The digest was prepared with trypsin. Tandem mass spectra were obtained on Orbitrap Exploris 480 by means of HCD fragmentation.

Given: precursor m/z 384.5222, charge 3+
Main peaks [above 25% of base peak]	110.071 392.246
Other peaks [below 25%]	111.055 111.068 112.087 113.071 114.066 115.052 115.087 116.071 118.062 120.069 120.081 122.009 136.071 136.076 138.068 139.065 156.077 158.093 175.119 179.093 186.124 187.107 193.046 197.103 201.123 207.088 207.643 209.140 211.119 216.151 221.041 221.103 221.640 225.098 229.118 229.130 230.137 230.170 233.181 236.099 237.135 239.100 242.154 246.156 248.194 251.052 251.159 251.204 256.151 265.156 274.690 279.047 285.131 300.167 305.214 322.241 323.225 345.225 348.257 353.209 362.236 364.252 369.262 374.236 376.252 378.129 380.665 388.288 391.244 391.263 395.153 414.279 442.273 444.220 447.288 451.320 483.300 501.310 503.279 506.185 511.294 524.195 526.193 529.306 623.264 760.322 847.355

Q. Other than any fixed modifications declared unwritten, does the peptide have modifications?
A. Yes, namely a TMTpro tag on the N-terminus and methylthio (MMTS) blocking on C5.

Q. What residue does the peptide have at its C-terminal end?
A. It is arginine (R).

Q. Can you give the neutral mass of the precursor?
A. Result 1150.545 Da; calc: (m/z − 1.00728) × 3.

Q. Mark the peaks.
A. 175.12: y1 +R, 246.16: y2 +A, 395.15: y3 +C[Methylthio], 524.20: y4 +E, 623.26: y5 +V, 760.32: y6 +H, 380.67: y6²⁺, 392.25: b1 +[TMTpro]-S, 529.31: b2 +H, 265.16: b2²⁺, 158.09: y1-NH3, 229.13: y2-NH3, 378.13: y3-NH3, 506.19: y4-H2O, 511.29: b2-H2O, 256.15: b2-H2O²⁺, 364.25: a1, 501.31: a2, 193.05: int C[Methylthio]A-CO, 201.12: int VE-CO, 209.14: int HV-CO, 221.04: int C[Methylthio]A, 229.12: int VE, 237.14: int HV, 251.05: int EC[Methylthio]-CO, 279.05: int EC[Methylthio], 110.07: imm. H, 112.09: imm. R-NH3, 305.21: cleaved tag

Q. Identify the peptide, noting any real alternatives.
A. [TMTpro]-SHVEC[Methylthio]AR
P(correct): 99%

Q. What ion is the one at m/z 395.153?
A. The ion at m/z 395.153 is y3, corresponding to the last 3 residues (CAR), charge 1+.

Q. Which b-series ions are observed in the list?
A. b1 and b2.

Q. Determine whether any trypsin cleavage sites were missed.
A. None were missed.

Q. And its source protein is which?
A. WD40 repeat-containing protein SMU1 (SMU1, Q2TAY7), residues 215 to 221.